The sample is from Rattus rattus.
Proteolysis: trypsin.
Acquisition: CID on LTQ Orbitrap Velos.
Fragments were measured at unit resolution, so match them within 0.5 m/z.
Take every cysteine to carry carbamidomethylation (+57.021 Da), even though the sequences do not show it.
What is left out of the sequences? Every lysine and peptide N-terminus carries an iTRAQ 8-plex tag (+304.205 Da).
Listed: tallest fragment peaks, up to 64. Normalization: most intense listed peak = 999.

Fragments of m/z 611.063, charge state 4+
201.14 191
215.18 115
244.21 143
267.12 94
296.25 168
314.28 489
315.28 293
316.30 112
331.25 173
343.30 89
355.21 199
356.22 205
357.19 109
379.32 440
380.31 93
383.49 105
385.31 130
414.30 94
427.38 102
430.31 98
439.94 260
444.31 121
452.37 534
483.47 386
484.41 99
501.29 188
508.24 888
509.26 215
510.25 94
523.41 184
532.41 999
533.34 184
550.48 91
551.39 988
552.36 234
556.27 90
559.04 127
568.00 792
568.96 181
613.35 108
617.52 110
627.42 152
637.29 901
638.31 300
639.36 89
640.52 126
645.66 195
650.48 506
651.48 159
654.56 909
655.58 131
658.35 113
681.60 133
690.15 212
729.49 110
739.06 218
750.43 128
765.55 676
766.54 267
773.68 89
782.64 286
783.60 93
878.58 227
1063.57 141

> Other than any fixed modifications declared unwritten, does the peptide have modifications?
Yes, report oxidation on M18.

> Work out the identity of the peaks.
[(532.41, "y9^2+"), (551.39, "b2"), (654.56, "b9^2+"), (637.29, "y5"), (508.24, "y4"), (568.00, "y10^2+"), (765.55, "b4"), (452.37, "b1"), (650.48, "b3"), (379.32, "y3"), (638.31, "y5 iso1"), (782.64, "y14^2+"), (766.54, "b4 iso1"), (552.36, "b2 iso1"), (878.58, "b5"), (739.06, "y13^2+"), (509.26, "y4 iso1"), (690.15, "b10^2+"), (523.41, "a2 or y9-H2O^2+"), (651.48, "b3 iso1"), (1063.57, "y9"), (681.60, "y12^2+"), (750.43, "y6"), (729.49, "b11-H2O^2+"), (617.52, "y11^2+"), (380.31, "y3 iso1")]

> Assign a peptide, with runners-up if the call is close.
FVVDLSDQVAPTDIEEGM[+15.9949]R
Probability correct: 0.90

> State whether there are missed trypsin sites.
There are none.